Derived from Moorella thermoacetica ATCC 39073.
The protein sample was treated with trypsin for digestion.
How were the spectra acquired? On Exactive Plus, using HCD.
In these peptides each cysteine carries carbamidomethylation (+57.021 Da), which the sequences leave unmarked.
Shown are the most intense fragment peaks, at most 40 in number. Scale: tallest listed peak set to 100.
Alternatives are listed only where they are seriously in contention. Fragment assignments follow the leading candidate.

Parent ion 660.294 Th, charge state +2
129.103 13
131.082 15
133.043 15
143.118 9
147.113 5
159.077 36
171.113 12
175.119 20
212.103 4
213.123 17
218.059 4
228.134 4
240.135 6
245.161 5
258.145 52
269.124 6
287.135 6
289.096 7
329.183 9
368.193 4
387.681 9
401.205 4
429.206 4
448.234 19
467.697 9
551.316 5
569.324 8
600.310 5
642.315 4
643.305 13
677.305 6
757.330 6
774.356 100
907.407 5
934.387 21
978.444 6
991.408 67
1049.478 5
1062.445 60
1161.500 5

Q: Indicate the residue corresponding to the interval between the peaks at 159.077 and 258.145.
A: The spacing of 99.068 matches valine (V), whose residue mass is 99.068.

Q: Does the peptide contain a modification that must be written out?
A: Nope.

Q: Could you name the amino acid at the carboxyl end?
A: R = arginine.

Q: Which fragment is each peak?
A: 175.12 = y1, 448.23 = y3, 677.31 = y5, 774.36 = y6, 387.68 = y6²⁺, 934.39 = y7, 467.70 = y7²⁺, 991.41 = y8, 1062.45 = y9, 159.08 = b2, 258.15 = b3, 329.18 = b4, 757.33 = b8, 240.14 = b3-H2O, 368.19 = b5-H2O, 131.08 = a2, 143.12 = int. AV-CO, 171.11 = int. AV, 212.10 = int. PN, 218.06 = int. GC, 228.13 = int. VAG, 289.10 = int. AGC, 133.04 = Imm-C(cam)

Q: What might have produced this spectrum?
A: SAVAGCPNDCIR, secure